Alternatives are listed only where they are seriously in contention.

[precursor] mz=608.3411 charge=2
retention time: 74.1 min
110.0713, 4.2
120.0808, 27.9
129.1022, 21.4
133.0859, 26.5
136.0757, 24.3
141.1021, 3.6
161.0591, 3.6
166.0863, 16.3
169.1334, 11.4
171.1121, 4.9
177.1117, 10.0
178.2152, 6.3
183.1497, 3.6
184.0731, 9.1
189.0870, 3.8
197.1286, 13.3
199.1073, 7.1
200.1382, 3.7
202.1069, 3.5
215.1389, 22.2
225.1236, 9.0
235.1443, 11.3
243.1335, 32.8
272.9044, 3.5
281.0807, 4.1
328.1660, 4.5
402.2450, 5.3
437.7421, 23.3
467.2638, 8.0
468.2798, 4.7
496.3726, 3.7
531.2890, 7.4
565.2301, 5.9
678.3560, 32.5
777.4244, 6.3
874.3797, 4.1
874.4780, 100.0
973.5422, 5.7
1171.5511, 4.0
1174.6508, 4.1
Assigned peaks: {"y8": 874.4780, "b2": 243.1335, "y6": 678.3560, "imm F": 120.0808, "y8²⁺": 437.7421, "a2": 215.1389, "internal VP": 197.1286, "internal VP-CO": 169.1334, "b2-H2O": 225.1236, "y5": 531.2890, "y7": 777.4244, "y9": 973.5422, "y4": 402.2450, "internal AV": 171.1121}
Rank 1: ELVPVFEAVGR (99%)
Mods: none | Formula: C56H90N14O16 | Calculated monoisotopic mass: 1214.6659 Da | Mass error: +1.4 ppm | Matched intensity: 60% | Cleavages seen: 6 of 10 | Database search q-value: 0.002 | Protein match: RNA-binding protein 47 (RBM47, A0AV96) | Protein positions: 86-96 | Protein's organism: Homo sapiens

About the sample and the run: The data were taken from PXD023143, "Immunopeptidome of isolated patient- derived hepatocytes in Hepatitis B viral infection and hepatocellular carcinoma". Organism of origin: Homo sapiens. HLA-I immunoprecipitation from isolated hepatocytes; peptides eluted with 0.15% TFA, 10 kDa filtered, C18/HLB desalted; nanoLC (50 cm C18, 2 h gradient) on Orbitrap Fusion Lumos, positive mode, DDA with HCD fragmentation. Conditions of this sample: extract: HLA-I bound peptides (immunoprecipitation). The workflow contained no protease digestion step. Fragmentation was carried out by HCD, with Orbitrap Fusion Lumos as the instrument.